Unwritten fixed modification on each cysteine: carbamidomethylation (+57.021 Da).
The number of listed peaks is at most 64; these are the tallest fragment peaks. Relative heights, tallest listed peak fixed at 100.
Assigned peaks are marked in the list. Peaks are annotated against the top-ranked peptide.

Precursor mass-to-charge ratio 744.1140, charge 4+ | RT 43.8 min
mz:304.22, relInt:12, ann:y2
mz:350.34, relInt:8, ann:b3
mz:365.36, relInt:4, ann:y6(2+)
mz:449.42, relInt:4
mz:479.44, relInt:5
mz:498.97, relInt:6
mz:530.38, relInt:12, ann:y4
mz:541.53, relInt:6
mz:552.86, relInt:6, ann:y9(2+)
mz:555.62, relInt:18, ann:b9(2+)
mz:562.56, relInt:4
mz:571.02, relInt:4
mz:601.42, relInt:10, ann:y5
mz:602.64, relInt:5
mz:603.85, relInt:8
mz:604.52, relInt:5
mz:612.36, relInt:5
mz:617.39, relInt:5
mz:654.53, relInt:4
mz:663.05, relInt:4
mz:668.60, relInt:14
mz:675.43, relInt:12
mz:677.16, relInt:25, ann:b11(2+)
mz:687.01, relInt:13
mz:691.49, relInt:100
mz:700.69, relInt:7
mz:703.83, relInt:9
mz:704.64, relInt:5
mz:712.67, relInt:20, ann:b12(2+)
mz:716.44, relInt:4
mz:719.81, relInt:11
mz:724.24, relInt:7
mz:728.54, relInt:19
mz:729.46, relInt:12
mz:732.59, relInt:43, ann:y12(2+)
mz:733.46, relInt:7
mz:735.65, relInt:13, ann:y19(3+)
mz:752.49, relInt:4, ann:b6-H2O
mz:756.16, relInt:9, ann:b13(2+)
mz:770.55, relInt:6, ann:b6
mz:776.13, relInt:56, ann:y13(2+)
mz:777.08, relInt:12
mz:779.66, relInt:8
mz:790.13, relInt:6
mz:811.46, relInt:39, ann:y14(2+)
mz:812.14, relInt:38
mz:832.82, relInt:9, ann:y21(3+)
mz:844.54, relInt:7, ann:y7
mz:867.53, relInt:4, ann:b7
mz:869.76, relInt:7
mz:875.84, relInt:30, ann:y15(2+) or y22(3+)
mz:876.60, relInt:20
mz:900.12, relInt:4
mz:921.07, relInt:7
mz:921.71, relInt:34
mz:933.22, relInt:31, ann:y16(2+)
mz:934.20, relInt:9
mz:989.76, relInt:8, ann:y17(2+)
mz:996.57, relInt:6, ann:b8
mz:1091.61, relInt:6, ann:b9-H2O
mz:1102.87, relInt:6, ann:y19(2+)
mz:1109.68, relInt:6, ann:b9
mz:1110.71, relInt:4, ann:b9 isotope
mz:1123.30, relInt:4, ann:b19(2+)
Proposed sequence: VLHEKYPELNEASPFDM(+15.99)IDKAPEER, probability 99%
Molecular formula: C131H201N33O44S
Intensity explained: 48%
Cleavages seen: 15 of 24
From protein: Elongation factor Tu (tuf, A0A9X5LVN5)
Neutral mass: 2972.427 Da
Order taken from the database: V1-H3, K5-Y6, N10-E11, P14-D16, M17-I18, P22-E23, E24-R25

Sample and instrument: Sample from Cutibacterium granulosum DSM 20700. The enzyme used for digestion was trypsin. Spectra were acquired by CID fragmentation; the instrument was Orbitrap Fusion Lumos. Fragments were measured at unit resolution, so match them within 0.5 m/z.